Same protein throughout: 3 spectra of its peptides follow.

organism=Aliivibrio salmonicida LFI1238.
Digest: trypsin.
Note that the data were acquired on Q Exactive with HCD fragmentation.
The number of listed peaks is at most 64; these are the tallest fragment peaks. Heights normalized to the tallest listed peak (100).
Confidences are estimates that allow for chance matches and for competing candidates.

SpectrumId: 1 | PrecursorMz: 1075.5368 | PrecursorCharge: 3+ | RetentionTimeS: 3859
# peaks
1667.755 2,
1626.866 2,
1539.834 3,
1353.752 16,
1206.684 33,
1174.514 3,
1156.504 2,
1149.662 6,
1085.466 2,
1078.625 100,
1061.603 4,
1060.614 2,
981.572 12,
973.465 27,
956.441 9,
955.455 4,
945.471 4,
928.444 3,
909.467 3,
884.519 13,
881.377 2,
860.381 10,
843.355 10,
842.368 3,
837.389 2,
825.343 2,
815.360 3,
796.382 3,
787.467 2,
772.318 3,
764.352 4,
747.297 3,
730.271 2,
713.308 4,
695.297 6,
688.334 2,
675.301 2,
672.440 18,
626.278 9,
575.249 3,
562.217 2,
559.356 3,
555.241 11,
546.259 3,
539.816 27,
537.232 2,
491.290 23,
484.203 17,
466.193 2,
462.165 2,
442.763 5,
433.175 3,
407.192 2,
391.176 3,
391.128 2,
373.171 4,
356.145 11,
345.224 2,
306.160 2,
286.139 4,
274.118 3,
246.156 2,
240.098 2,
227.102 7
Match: IGDLM[Oxidation]ENAIPEEQAASWFGAPPPDLTLVAR, probability 0.98
Fragment ions: 227.102 = internal PE | 246.156 = y2 | 274.118 = internal SW | 286.139 = b3 | 345.224 = y3 | 356.145 = internal PEE | 391.128 = internal M[Oxidation]EN | 391.176 = internal WFG | 407.192 = internal PPPD | 433.175 = internal GDLM[Oxidation] | 442.763 = y8(2+) | 462.165 = internal M[Oxidation]ENA | 484.203 = internal PEEQ | 491.290 = y9(2+) | 539.816 = y10(2+) | 546.259 = b5 | 555.241 = internal PEEQA | 559.356 = y5 | 626.278 = internal PEEQAA | 672.440 = y6 | 675.301 = b6 | 772.318 = b7-17 | 787.467 = y7 | 796.382 = b8-64 | 842.368 = b8-18 | 843.355 = b8-17 | 860.381 = b8 | 884.519 = y8 | 909.467 = b9-64 | 945.471 = a9 | 955.455 = b9-18 | 956.441 = b9-17 | 973.465 = b9 | 981.572 = y9 | 1060.614 = y10-18 | 1061.603 = y10-17 | 1078.625 = y10 | 1149.662 = y11 | 1206.684 = y12 | 1353.752 = y13 | 1539.834 = y14 | 1626.866 = y15 | 1667.755 = b16-18

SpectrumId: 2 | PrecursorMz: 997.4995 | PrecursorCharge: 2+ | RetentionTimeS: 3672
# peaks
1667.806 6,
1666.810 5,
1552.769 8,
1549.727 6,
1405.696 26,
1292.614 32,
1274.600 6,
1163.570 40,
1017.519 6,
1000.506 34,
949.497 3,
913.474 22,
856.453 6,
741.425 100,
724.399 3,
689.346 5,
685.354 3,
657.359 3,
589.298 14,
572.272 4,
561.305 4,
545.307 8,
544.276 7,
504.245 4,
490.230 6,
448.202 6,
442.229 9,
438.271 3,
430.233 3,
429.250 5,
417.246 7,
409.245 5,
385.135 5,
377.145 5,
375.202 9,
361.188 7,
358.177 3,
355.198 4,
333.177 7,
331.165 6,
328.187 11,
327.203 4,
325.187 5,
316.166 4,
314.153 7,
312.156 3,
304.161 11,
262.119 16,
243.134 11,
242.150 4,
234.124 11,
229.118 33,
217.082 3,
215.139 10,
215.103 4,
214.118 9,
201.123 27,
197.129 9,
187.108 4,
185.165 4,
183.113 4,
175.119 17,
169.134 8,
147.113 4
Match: DLVNFLEYSGDPVQLER, probability 0.99
Fragment ions: 169.134 = internal PV-28 | 175.119 = y1 | 197.129 = internal PV | 201.123 = a2 | 214.118 = internal VN | 215.139 = internal LE-28 | 229.118 = b2 | 234.124 = internal NF-28 | 242.150 = internal QL | 243.134 = internal LE | 262.119 = internal NF | 304.161 = y2 | 312.156 = internal DPV | 325.187 = internal PVQ | 327.203 = internal LVN | 328.187 = b3 | 361.188 = internal VNF | 375.202 = internal NFL | 417.246 = y3 | 438.271 = internal PVQL | 442.229 = b4 | 504.245 = internal NFLE | 545.307 = y4 | 561.305 = a5 | 572.272 = b5-17 | 589.298 = b5 | 685.354 = b6-17 | 724.399 = y6-17 | 741.425 = y6 | 856.453 = y7 | 913.474 = y8 | 1000.506 = y9 | 1163.570 = y10 | 1274.600 = y11-18 | 1292.614 = y11 | 1405.696 = y12 | 1552.769 = y13 | 1666.810 = y14 | 1667.806 = y14 M+1

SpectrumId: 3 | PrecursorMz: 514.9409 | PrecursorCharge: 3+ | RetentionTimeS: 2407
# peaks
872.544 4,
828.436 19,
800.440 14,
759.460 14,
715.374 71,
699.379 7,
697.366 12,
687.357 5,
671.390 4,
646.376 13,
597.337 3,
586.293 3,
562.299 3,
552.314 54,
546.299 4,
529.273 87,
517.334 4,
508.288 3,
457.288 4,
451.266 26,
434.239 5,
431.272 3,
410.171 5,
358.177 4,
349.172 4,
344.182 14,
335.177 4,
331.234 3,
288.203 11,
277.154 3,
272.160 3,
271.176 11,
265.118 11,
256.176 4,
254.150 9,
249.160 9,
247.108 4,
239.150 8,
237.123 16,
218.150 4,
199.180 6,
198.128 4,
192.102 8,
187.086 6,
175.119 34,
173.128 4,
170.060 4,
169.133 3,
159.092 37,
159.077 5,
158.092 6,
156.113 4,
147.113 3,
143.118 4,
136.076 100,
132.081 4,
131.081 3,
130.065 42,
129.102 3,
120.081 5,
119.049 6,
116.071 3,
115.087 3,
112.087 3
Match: VRGTDWLYTYLR, probability 0.99
Fragment ions: 112.087 = R-17 immonium | 120.081 = b2-17(2+) | 136.076 = Y immonium | 158.092 = y1-17 | 159.092 = W immonium | 175.119 = y1 | 237.123 = internal YT-28 | 239.150 = b2-17 | 247.108 = internal YT-18 | 249.160 = internal LY-28 | 256.176 = b2 | 265.118 = internal YT | 271.176 = y2-17 | 277.154 = internal LY | 288.203 = y2 | 349.172 = b6-18(2+) | 358.177 = b6(2+) | 434.239 = y3-17 | 451.266 = y3 | 529.273 = b5 | 552.314 = y4 | 697.366 = y5-18 | 715.374 = y5 | 800.440 = a7 | 828.436 = b7
Further peaks fit a co-eluting peptide: ASLLESVLAK (2+, m/z 515.81): 147.113 = y1 | 159.077 = b2 | 218.150 = y2 | 272.160 = b3 | 331.234 = y3 | 517.334 = y5 | 646.376 = y6 | 759.460 = y7 | 872.544 = y8

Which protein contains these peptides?
Ubiquinol--cytochrome c reductase, cytochrome C1 (VSAL_I2660, B6ELJ1).

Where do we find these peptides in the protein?
IGDLMENAIPEEQAASWFGAPPPDLTLVAR (86-115), VRGTDWLYTYLR (116-127), DLVNFLEYSGDPVQLER (199-215).

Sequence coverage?
59 out of 245 residues (24%).